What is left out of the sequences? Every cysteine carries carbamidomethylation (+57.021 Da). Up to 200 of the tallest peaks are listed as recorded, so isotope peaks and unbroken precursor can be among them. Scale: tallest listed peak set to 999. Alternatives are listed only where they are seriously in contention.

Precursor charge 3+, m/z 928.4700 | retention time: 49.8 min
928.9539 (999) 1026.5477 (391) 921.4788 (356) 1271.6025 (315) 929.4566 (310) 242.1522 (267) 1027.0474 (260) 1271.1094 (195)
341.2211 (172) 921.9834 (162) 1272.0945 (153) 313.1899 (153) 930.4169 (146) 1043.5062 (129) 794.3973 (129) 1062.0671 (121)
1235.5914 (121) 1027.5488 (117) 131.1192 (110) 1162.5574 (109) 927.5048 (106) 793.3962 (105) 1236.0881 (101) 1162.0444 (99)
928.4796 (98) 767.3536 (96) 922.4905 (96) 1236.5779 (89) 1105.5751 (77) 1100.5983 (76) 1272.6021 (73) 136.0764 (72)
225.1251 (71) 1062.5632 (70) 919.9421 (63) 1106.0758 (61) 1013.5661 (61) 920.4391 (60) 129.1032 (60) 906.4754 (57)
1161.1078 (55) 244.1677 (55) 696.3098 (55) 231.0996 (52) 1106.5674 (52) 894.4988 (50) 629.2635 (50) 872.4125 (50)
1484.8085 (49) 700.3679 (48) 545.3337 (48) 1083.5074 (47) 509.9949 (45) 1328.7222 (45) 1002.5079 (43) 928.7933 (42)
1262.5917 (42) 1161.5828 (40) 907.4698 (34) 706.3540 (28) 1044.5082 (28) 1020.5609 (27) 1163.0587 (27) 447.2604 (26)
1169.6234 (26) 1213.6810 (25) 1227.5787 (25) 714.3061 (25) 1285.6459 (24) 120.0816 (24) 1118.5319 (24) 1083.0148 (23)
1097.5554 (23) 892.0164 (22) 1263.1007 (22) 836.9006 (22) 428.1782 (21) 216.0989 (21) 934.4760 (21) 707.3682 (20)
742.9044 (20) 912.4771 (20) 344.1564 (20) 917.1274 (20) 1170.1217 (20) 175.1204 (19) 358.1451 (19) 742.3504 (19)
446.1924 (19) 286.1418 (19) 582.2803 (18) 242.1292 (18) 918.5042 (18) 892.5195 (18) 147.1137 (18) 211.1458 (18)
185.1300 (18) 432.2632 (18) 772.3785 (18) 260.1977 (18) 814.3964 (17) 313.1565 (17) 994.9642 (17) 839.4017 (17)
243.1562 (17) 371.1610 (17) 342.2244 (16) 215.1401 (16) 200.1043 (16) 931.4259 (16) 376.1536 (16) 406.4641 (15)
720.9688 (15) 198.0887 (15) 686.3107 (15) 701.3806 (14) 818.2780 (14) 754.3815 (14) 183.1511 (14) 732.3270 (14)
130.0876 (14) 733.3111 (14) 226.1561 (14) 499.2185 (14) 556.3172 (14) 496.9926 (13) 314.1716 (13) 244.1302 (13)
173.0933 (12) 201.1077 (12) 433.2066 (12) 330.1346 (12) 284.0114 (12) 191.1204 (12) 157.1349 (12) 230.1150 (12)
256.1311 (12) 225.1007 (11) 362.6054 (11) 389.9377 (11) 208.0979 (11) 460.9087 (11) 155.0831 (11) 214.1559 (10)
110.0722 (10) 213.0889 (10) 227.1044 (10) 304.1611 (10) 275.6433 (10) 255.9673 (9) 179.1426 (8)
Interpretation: TESGAQSAPLPMEGVDISPKQDEGVLK
Assignment confidence: confident
Elemental formula: C118H195N31O44S | Mass error: +6.7 ppm | Protein match: Peptidyl-prolyl cis-trans isomerase FKBP4 (FKBP4, Q02790) | Protein positions: 9-35 | Precursor neutral mass: 2782.388 Da
Fragment assignments:
* 147.1137 = y1
* 260.1977 = y2
* 545.3337 = y5
* 1013.5661 = y9
* 1100.5983 = y10
* 1213.6810 = y11
* 1328.7222 = y12
* 1484.8085 = y14
* 742.9044 = y14++
* 921.4788 = y17++
* 1026.5477 = y19++
* 1062.0671 = y20++
* 1105.5751 = y21++
* 1169.6234 = y22++
* 231.0996 = b2
* 446.1924 = b5
* 732.3270 = b8
* 1262.5917 = b25++
* 129.1032 = y1-H2O
* 130.0876 = y1-NH3
* 912.4771 = y17-H2O++
* 1161.1078 = y22-NH3++
* 213.0889 = b2-H2O
* 428.1782 = b5-H2O
* 714.3061 = b8-H2O
* 198.0887 = internal SGA-H2O
* 216.0989 = internal SGA
* 256.1311 = internal SAP
* 286.1418 = internal EGV
* 313.1899 = internal SPK
* 344.1564 = internal SGAQ
* 358.1451 = internal PME
* 629.2635 = internal PMEGVD
* 921.9834 = y17++ iso1
* 922.4905 = y17++ iso2
* 1027.0474 = y19++ iso1
* 1027.5488 = y19++ iso2
* 1062.5632 = y20++ iso1
* 1106.0758 = y21++ iso1
* 1170.1217 = y22++ iso1
* 1263.1007 = b25++ iso1

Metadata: Organism(s): Homo sapiens. Acquired with HCD fragmentation.